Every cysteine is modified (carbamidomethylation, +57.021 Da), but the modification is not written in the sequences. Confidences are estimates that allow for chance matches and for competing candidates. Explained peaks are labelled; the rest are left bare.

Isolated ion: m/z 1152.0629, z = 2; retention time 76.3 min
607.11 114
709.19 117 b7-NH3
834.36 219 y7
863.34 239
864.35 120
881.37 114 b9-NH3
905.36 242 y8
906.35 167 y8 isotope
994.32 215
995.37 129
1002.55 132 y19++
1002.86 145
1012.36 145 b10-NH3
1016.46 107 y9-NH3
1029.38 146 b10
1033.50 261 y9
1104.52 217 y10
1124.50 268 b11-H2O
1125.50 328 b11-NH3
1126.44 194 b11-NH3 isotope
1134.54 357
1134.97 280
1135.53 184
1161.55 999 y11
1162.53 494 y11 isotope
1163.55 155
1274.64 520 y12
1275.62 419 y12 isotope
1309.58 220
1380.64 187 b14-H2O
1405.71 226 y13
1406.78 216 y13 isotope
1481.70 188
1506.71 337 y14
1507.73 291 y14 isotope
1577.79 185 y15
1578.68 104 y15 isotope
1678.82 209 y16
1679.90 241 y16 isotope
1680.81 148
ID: QGNPLDTATMIGAQASTEQLEK (almost certain, 99%)
PTMs: none
Formula: C95H159N27O37S
Calculated monoisotopic mass: 2302.1111 Da
Matched intensity: 74%
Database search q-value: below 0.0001

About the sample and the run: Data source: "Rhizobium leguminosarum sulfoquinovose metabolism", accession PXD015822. Source organism: Rhizobium cf. leguminosarum. The sample: material: whole cell lysate; treatment: sulfoquinovose. Cleavage enzyme: trypsin. Fragment spectra were generated by CID and measured on LTQ Orbitrap Elite. Fragment m/z values are accurate only to about 0.5.